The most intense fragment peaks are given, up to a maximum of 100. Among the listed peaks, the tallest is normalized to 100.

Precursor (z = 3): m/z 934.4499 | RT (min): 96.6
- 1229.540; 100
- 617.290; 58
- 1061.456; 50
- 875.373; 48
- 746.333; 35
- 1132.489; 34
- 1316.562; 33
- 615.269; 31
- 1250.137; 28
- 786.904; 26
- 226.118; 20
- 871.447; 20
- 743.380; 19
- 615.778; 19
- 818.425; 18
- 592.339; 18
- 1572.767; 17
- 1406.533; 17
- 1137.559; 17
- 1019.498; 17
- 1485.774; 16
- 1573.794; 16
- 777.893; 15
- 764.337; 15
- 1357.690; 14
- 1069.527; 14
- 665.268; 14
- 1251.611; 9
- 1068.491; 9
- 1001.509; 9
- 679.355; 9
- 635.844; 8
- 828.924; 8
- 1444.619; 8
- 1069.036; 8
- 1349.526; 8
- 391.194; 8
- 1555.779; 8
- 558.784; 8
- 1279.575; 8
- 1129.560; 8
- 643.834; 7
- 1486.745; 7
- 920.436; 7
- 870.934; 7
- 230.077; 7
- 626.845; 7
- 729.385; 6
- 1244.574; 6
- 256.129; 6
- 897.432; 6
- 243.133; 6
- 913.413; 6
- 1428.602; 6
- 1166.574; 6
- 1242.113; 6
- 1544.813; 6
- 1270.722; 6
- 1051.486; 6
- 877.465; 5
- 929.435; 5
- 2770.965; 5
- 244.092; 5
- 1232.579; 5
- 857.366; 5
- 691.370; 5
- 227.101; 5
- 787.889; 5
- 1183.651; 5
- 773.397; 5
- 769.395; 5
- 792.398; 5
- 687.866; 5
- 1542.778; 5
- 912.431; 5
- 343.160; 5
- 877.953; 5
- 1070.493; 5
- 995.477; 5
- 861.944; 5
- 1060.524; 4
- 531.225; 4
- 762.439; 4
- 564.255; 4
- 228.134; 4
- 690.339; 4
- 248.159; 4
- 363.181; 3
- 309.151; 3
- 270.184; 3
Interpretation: (ac)-MEPQHVRPVLGAQSPAWEEPESER (prob. 0.99)
Share of listed intensity explained: 65%
Bonds covered: 16 of 23
Source protein: Diacylglycerol kinase (Dgkh, A0A2I3BQ48)
Protein positions: 1-24
Protein's organism: Mus musculus
Observed mass: 2800.328 Da
Order not fixed by the main ion series: M1-E2, P3-Q4, P8-V9, L10-G11, P20-E21, S22-R24
Fragment annotation: 391.194 y3 +SER, 617.290 y5 +PE, 309.151 y5(2+), 746.333 y6 +E, 875.373 y7 +E, 1061.456 y8 +W, 531.225 y8(2+), 1132.489 y9 +A, 1229.540 y10 +P, 615.269 y10(2+), 1316.562 y11 +S, 1444.619 y12 +Q, 1019.498 y18(2+), 1069.036 y19(2+) +V, 1137.559 y20(2+) +H, 1250.137 y22(2+) +PQ, 665.268 b5, 764.337 b6 +V, 920.436 b7 +R, 558.784 b9(2+) +PV, 643.834 b11(2+) +LG, 1357.690 b12 +A, 679.355 b12(2+), 1485.774 b13 +Q, 743.380 b13(2+), 1572.767 b14 +S, 786.904 b14(2+), 870.934 b16(2+) +PA, 857.366 y7-H2O, 1060.524 y19-NH3(2+), 1555.779 b14-NH3, 777.893 b14-H2O(2+), 861.944 b16-H2O(2+), 226.118 internal PQ, 227.101 internal EP, 256.129 internal SPA

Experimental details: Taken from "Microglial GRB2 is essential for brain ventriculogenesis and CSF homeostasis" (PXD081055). The sample was obtained from Mus musculus. Sample details: material: whole brain; genotype: wild type (Grb2 fl/fl control). Cleavage enzyme: trypsin. Instrument = Q Exactive Plus; fragmentation = HCD.